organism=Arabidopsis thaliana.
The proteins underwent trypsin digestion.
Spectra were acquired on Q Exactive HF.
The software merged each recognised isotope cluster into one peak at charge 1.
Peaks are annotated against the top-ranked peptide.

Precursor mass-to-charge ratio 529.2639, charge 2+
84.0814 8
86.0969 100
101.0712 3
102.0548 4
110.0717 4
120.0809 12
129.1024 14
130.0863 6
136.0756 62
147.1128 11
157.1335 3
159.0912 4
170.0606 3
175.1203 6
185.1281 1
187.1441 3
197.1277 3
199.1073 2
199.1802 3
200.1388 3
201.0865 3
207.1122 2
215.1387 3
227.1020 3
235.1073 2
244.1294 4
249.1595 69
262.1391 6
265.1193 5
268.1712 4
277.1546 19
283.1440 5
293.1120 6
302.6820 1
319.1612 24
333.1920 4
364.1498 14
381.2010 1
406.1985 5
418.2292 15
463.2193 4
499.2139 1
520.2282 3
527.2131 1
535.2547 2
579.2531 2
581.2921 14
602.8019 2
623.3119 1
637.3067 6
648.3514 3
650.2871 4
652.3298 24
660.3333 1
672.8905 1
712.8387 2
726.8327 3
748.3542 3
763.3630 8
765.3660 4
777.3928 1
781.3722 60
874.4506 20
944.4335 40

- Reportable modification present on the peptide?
  No, none.

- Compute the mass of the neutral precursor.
  From (m/z − 1.00728) × 2 we get 1056.513 Da.

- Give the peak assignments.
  {"147.11": "y1", "262.14": "y2", "319.16": "y3", "418.23": "y4", "581.29": "y5", "652.33": "y6", "781.37": "y7", "944.43": "y8", "277.15": "b2", "406.20": "b3", "129.10": "y1-H2O", "130.09": "y1-NH3", "244.13": "y2-H2O", "763.36": "y7-H2O", "249.16": "a2", "201.09": "internal EA", "207.11": "internal AY-CO", "235.11": "internal AY", "265.12": "internal YE-CO", "293.11": "internal YE", "364.15": "internal YEA", "463.22": "internal EAYV", "527.21": "internal YEAY", "84.08": "immonium K-NH3", "86.10": "immonium L/I", "102.05": "immonium E", "136.08": "immonium Y"}

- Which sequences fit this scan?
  {"IYEAYVGDK": "99%"}

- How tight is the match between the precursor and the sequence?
  Using the theoretical m/z of 529.2637, one obtains an error of +0.4 ppm.

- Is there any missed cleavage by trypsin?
  No site was missed.